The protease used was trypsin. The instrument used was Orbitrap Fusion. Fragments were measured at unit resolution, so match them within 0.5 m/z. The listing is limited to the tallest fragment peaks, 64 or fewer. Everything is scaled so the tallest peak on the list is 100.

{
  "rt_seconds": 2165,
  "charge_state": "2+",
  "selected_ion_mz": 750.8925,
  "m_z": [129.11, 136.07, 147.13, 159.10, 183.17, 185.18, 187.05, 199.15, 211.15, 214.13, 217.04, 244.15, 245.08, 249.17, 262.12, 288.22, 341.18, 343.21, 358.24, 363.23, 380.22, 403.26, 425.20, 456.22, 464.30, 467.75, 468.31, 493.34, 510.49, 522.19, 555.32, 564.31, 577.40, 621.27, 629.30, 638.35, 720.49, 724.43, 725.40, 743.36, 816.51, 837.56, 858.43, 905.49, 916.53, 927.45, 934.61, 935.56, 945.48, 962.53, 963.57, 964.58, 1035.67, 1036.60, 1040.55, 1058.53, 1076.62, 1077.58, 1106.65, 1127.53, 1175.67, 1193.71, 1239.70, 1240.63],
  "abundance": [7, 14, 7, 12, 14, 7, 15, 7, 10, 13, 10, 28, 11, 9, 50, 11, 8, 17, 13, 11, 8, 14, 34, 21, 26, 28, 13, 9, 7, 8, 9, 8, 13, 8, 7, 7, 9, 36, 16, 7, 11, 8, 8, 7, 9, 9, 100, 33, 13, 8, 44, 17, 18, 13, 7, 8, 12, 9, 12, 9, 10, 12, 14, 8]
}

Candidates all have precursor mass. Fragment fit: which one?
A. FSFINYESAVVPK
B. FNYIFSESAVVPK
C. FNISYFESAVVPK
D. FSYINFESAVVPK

Best fit: B
b and y ion matches: 3 for A, 9 for B, 5 for C and 3 for D.

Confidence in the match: 99%
Fragment assignments: 147.13 is y1, 343.21 is y3, 816.51 is y8, 963.57 is y9, 1076.62 is y10, 1239.70 is y11, 262.12 is b2, 425.20 is b3, 129.11 is y1-H2O, 945.48 is y9-H2O, 244.15 is y2 or b2-H2O, 136.07 is imm(Y), 964.58 is y9 13C, 1077.58 is y10 13C